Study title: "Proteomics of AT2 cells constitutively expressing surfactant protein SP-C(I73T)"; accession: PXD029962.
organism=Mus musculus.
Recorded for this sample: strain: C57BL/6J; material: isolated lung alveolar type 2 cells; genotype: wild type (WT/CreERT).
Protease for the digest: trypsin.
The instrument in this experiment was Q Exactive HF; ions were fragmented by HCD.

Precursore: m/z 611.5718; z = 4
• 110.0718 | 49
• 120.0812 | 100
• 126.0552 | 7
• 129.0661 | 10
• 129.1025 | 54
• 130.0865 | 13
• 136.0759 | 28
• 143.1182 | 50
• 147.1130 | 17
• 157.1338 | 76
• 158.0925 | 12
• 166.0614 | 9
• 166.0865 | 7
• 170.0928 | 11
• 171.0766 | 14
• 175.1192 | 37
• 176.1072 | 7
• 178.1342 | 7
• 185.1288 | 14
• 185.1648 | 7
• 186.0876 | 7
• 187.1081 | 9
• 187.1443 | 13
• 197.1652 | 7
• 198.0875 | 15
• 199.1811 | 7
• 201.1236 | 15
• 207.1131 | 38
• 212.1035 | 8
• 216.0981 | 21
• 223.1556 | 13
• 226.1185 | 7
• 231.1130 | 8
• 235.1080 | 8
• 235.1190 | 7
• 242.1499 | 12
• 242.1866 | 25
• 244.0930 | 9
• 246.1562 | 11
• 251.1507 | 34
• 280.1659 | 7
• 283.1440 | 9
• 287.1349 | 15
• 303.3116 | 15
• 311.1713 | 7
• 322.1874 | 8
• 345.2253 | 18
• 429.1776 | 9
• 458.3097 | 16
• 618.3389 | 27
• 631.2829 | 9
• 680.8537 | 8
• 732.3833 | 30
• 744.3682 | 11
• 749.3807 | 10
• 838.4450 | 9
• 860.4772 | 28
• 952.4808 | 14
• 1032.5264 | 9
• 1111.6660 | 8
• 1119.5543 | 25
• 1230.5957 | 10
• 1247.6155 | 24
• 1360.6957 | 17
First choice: AIQSFTNALHLQSGDKNC[Carbamidomethyl]LVAR 0.99
Modifications: carbamidomethylation on C18 | Chemical formula: C104H171N33O33S | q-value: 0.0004 | Protein: Outer dynein arm-docking complex subunit 4 (Odad4, Q9D4B2) | Location: 30-51 | Species: Mus musculus | Measured neutral mass: 2442.258 Da
Assignments:
immonium H 110.07
immonium F 120.08
a2 157.13
y1-NH3 158.09
y1 175.12
b2 185.13
internal-NA 186.09
internal-QS-H2O 198.09
internal-SF-CO 207.11
internal-QS 216.10
internal-LH-CO 223.16
internal-SF 235.11
internal-IQ 242.15
y2 246.16
internal-LH 251.15
internal-TNA 287.13
internal-ALH 322.19
y3 345.23
y4 458.31
y5 618.34
y12^2+ 680.85
y6 732.38
b7-H2O 744.37
y13^2+ 749.38
y7 860.48
y9 1032.53
y10 1119.55
y11-NH3 1230.60
y11 1247.62
y12 1360.70